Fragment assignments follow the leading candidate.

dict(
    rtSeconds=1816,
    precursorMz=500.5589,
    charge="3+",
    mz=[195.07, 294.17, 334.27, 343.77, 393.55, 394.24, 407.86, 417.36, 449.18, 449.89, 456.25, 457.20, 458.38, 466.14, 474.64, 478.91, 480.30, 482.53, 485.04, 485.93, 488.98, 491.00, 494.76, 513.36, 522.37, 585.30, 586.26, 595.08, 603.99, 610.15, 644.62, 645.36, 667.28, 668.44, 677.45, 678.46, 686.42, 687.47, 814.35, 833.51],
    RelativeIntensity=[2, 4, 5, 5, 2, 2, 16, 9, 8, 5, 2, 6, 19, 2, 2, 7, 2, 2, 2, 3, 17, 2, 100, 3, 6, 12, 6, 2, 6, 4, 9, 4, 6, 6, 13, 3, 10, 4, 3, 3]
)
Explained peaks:
294.17: y(2) +FK
457.20: y(3) +Y
585.30: y(4) +Q
686.42: y(5) +T
343.77: y(5)^2
833.51: y(6) +F
417.36: y(6)^2
195.07: b(2) +GH
667.28: b(6)
334.27: b(6)^2
814.35: b(7) +F
407.86: b(7)^2
458.38: b(8)^2 +T
522.37: b(9)^2 +Q
677.45: b(11)^2 +YF
449.18: b(8)-18^2
644.62: y(10)-18^2 or y(10)-17^2
494.76: parent-18^3
586.26: y(4) 13C
687.47: y(5) 13C
Possible peptides:
1) GHPEMDFTQYFK [0.99]
Formula: C69H94N16O20S
Calculated mass: 1498.6551 Da
Precursor error: -0.2 ppm
Matched intensity: 76%
Source protein: Zinc ribbon domain-containing protein (B2M23_02245, A0AAC9QRV3)

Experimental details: organism=Eubacterium limosum. Recorded for this sample: strain: ATCC 8486; material: cells; medium: defined medium with 50 mM proline betaine; treatment: growth substrate proline betaine. The peptides result from digestion with trypsin. The peptides were measured on Orbitrap Fusion. Fragment m/z values are accurate only to about 0.5.